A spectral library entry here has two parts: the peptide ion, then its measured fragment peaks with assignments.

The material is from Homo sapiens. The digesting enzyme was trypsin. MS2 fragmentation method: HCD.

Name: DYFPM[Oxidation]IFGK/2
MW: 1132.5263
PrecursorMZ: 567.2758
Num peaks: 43
120.082 35 immonium F
129.103 3 y1-H2O
136.077 8 immonium Y
146.061 2
147.114 2 y1
181.099 1
191.083 3
204.136 6 y2
206.083 3
217.136 2
233.094 4
245.098 10 int(PM[Oxidation])
251.105 100 a2
261.089 1 b2-H2O
279.100 34 b2
283.146 2
294.184 2
322.694 3 y6-CH4SO^2+
328.168 1
350.986 2
351.206 11 y3
353.149 1
354.694 18 y6^2+
358.182 8 int(PM[Oxidation]I)
392.167 2 int(FPM[Oxidation])
396.230 2 y7-CH4SO^2+
413.258 1
428.228 9 y7^2+
441.253 2
464.290 9 y4
477.256 4
505.251 6 int(FPM[Oxidation]I)
547.329 4 y5-CH4SO
580.284 2
611.329 5 y5
626.373 2
644.381 38 y6-CH4SO
690.368 2
705.404 2
708.381 61 y6
791.451 14 y7-CH4SO
837.439 1
855.450 16 y7
Match probability: 99%